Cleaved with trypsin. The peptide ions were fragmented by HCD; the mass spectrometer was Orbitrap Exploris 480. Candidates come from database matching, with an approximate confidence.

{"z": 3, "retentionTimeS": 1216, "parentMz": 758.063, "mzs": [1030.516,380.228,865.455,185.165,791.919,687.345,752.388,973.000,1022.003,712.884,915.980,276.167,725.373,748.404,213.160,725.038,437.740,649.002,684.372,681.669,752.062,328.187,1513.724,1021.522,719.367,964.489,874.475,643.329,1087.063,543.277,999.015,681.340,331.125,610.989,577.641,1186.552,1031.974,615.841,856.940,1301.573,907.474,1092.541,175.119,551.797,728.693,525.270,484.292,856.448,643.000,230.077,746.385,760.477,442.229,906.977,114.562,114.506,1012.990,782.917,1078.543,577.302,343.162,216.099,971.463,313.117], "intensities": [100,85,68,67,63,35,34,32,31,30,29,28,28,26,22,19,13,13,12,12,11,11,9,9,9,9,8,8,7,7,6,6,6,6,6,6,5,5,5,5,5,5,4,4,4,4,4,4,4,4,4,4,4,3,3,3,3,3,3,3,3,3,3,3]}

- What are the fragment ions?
  175.119 y1 +R; 276.167 y2 +T; 380.228 y6 2+; 874.475 y7 +D; 437.740 y7 2+; 551.797 y9 2+ +ID; 615.841 y10 2+ +K; 684.372 y11 2+ +H; 712.884 y12 2+ +G; 748.404 y13 2+ +A; 791.919 y14 2+ +S; 865.455 y15 2+ +F; 915.980 y16 2+ +T; 973.000 y17 2+ +N; 649.002 y17 3+; 1030.516 y18 2+ +D; 687.345 y18 3+; 1087.063 y19 2+ +I; 725.038 y19 3+; 213.160 b2 +VI; 328.187 b3 +D; 442.229 b4 +N; 543.277 b5 +T; 1513.724 b14; 999.015 b18 2+; 782.917 y14-H2O 2+; 856.940 y15-NH3 2+; 906.977 y16-H2O 2+; 964.489 y17-NH3 2+; 1022.003 y18-NH3 2+; 1078.543 y19-NH3 2+; 525.270 b5-H2O; 185.165 a2; 752.062 prec-H2O 3+; 752.388 prec-NH3 3+; 216.099 int NT; 230.077 int DN; 313.117 int DNT-H2O; 331.125 int DNT; 343.162 int IDN; 484.292 int VRVE; 725.373 y19 3+ M+1; 907.474 y16-H2O 2+ M+1

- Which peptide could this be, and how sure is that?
  VIDNTFSAGHKIDDVRVETR
Assignment confidence: secure, 99%